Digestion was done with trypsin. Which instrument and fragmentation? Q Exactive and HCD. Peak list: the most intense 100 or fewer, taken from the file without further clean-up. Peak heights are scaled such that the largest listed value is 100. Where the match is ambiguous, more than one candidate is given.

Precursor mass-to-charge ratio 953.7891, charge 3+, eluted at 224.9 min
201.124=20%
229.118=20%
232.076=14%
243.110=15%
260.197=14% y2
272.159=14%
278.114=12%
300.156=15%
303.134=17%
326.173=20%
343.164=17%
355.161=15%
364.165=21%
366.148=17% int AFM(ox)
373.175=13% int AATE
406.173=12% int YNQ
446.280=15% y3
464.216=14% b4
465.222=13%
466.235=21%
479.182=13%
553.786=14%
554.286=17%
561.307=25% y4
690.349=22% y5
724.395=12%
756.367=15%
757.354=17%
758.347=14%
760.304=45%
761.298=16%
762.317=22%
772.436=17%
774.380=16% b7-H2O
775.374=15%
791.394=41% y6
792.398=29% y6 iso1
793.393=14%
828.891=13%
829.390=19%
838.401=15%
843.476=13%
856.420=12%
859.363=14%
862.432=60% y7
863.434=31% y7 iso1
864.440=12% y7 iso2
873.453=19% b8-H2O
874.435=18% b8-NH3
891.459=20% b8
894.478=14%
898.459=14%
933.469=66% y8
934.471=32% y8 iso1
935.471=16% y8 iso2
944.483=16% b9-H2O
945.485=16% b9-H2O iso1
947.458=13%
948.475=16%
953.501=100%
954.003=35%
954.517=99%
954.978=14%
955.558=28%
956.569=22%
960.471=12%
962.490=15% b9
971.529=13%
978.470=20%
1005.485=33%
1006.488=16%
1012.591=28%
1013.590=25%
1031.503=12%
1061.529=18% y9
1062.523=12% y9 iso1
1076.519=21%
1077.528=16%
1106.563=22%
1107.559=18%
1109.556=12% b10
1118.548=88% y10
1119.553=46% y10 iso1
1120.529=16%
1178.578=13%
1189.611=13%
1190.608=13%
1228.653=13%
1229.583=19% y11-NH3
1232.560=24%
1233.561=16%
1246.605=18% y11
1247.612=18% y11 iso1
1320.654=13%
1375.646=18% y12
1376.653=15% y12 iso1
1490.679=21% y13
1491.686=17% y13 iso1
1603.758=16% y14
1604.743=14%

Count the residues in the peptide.
Residues: 25.

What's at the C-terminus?
Lysine, symbol K.

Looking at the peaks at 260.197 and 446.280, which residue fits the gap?
The step is 186.083; tryptophan (W) has residue mass 186.079 and matches it.

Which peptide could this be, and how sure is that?
SVYNQSLVAFM(ox)LDEQGQAATEDWIK (confident, 99%)

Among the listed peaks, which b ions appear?
b4, b8, b9 and b10.

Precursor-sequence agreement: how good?
Error +0.8 ppm vs. calculated m/z 953.7884.

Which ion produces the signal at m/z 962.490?
That's b9 at m/z 962.490, in other words the first 9 residues (SVYNQSLVA), charge 1+.